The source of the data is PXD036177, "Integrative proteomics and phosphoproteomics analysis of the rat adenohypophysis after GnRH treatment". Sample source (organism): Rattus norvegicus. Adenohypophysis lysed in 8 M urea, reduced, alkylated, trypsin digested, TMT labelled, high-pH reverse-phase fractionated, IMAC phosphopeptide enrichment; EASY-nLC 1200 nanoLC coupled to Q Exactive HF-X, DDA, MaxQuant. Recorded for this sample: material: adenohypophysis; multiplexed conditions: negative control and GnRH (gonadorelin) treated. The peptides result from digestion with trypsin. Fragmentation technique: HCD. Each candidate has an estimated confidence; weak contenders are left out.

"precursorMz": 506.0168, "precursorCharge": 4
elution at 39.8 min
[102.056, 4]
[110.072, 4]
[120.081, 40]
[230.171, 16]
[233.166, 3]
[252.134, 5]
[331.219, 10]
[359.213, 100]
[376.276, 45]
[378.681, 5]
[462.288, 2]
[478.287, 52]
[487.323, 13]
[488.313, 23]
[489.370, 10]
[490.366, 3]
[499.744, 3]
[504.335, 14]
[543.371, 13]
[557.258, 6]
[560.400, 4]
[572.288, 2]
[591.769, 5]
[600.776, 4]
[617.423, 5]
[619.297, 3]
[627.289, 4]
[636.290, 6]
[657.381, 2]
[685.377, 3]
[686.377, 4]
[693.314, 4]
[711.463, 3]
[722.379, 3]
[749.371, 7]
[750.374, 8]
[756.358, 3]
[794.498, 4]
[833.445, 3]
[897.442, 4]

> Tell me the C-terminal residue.
That is lysine (K).

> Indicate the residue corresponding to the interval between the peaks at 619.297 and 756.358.
The two peaks differ by 137.061; this matches histidine (H), residue mass 137.059.

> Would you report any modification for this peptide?
Yes, modified as follows: a TMT 6/10/11-plex tag on the N-terminus and a TMT 6/10/11-plex tag on K13.

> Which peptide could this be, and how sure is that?
  (tmt)-EEMHLEDSANFIK(tmt) (99%)

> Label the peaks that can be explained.
* 376.276 = y1
* 359.213 = b1
* 619.297 = b3
* 756.358 = b4
* 378.681 = b4²⁺
* 499.744 = b6²⁺
* 557.258 = b7²⁺
* 600.776 = b8²⁺
* 636.290 = b9²⁺
* 693.314 = b10²⁺
* 591.769 = b8-H2O²⁺
* 627.289 = b9-H2O²⁺
* 331.219 = a1
* 102.056 = imm E
* 110.072 = imm H
* 120.081 = imm F
* 230.171 = cleaved tag

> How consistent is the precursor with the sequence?
The calculated value is m/z 506.0158, and the resulting error is +2.0 ppm.

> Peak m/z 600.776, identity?
The signal at m/z 600.776 is annotated b8²⁺: the first 8 residues (EEMHLEDS), charge 2+.

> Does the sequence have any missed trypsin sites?
No site was missed.

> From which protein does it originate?
Sarcoplasmic/endoplasmic reticulum calcium ATPase 2 (Atp2a2, P11507), residues 573 to 585; number of other genes with the same peptide: 1.